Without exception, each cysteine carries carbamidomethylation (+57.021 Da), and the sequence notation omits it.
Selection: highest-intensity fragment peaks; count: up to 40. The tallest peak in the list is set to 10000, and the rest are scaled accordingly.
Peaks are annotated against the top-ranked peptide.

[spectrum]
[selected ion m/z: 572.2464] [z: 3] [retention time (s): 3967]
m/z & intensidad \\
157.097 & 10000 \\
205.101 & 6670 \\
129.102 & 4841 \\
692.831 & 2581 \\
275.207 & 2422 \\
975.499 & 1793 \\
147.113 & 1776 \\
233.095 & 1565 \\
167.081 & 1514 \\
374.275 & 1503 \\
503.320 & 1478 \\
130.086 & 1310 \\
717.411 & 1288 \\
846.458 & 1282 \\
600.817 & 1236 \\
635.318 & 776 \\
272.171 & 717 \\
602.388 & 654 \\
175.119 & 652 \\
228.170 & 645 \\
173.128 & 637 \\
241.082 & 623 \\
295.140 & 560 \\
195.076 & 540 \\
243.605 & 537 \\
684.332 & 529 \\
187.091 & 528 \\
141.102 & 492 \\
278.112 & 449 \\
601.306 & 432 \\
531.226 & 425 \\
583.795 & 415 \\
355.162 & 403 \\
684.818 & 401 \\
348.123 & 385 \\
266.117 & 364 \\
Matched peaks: 147.113: y1 +K, 275.207: y2 +K, 374.275: y3 +V, 503.320: y4 +E, 602.388: y5 +V, 717.411: y6 +D, 846.458: y7 +E, 975.499: y8 +E, 600.817: y10 2+ +PQ, 233.095: b2 +TM, 348.123: b3 +D, 129.102: y1-H2O, 130.086: y1-NH3, 635.318: y11-H3PO4 2+, 692.831: y12-H3PO4 2+, 205.101: a2, 228.170: VK internal, 355.162: PQE internal
Candidate: TMDS(ph)PQEEDVEVKK
Assignment confidence: very strong
Mods: phosphorylation on S4 | Elemental formula: C67H112N17O31PS | Cleavages seen: 11 of 13 | Protein match: Putative choline-phosphate cytidylyltransferase (pcyt-1, P49583) | Residues: 15-28 | Species: Caenorhabditis elegans | Stretches of unproven order: T1-M2, P5-Q6

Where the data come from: organism=Caenorhabditis elegans. Young adult worms sonicated in PTS buffer; biotinylated proteins enriched on streptavidin agarose; reduced, alkylated, trypsin digested, detergent removed, C18 desalted. Conditions of this sample: material: whole animals, neuronal proteins labelled by TurboID; genotype: pan-neuronal pkc-1(A160E) gain of function; pan-neuronal TurboID; time: young adult; extract: streptavidin-enriched proteins, phosphopeptides. For digestion, trypsin was used. Instrument: Q Exactive HF; fragmentation: HCD.